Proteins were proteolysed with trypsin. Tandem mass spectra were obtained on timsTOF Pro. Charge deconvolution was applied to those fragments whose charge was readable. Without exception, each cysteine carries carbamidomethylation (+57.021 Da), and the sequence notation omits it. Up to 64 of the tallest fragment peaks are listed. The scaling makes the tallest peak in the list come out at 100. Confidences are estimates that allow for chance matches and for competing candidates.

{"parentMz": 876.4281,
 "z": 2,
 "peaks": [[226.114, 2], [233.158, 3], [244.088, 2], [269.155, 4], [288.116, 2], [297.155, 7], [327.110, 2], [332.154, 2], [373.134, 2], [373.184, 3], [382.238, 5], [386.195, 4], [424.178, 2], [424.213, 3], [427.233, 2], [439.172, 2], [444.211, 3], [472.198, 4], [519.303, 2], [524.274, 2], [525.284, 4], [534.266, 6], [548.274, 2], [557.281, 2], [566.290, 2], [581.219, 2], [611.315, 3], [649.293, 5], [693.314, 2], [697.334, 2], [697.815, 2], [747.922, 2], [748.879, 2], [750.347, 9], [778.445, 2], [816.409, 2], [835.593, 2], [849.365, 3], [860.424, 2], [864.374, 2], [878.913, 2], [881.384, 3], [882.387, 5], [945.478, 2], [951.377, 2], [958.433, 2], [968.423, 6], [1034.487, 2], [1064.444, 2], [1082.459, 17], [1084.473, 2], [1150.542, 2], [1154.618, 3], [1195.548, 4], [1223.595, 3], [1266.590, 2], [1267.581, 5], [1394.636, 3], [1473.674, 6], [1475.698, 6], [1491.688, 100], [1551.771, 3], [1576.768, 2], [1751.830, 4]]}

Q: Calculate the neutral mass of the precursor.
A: The calculation (m/z − 1.00728) × 2 returns 1750.842 Da.

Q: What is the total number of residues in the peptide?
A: Residues: 16.

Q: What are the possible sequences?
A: FIPGAALNSMTDMLDR
ID confidence: 0.99

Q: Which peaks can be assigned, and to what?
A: {"297.16": "PGAA internal", "534.27": "y4", "649.29": "y5", "697.82": "y13^2", "750.35": "y6", "864.37": "y7-17", "881.38": "y7", "951.38": "y8-17", "968.42": "y8", "1064.44": "y9-18", "1082.46": "y9", "1195.55": "y10", "1266.59": "y11", "1394.64": "y13", "1473.67": "y14-18", "1491.69": "y14", "1751.83": "precursor"}

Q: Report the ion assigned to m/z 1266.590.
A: The m/z 1266.590 peak is y11, meaning the last 11 residues (ALNSMTDMLDR), charge 1+.

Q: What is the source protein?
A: Isoleucine--tRNA ligase, mitochondrial (Iars2, Q8BIJ6), residues 501 to 516.